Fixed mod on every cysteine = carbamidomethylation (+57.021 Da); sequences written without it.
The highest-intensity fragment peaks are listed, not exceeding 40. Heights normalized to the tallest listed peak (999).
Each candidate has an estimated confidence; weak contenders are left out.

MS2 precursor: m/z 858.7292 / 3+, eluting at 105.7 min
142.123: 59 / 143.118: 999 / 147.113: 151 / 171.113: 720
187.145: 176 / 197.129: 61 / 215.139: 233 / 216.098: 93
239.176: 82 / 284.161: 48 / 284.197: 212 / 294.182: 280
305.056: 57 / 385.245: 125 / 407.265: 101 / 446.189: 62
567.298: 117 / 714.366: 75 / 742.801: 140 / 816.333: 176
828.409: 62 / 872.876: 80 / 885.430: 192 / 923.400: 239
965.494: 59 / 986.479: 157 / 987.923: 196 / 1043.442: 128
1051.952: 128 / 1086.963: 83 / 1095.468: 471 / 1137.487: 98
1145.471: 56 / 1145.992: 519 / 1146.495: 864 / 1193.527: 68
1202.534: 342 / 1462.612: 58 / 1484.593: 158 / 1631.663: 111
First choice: AVLTSQETLFGGSDCTGNFCLFK, carrying a sodium ion in place of a proton (+21.982 Da) at an undetermined site - 0.90
Measured neutral mass: 2573.166 Da
Interpreted peaks:
147.113 y1
294.182 y2
407.265 y3
567.298 y4
714.366 y5
828.409 y6
885.430 y7
986.479 y8
1484.593 y13
742.801 y13 2+
1631.663 y14
816.333 y14 2+
872.876 y15 2+
923.400 y16 2+
987.923 y17 2+
1051.952 y18 2+
1095.468 y19 2+
1145.992 y20 2+
1202.534 y21 2+
171.113 b2
284.197 b3
385.245 b4
1043.442 y18-NH3 2+
1086.963 y19-NH3 2+
1137.487 y20-NH3 2+
1193.527 y21-H2O 2+
143.118 a2
187.145 internal-LT-CO
197.129 internal-LT-H2O
215.139 internal-LT
216.098 internal-SQ
446.189 internal-TSQE
1146.495 y20 2+ M+1

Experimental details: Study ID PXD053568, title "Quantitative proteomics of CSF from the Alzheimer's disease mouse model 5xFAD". The sample was prepared from Mus musculus. Recorded for this sample: material: cerebrospinal fluid. enzyme=trypsin. Mass spectrometer Q Exactive HF, fragmentation HCD.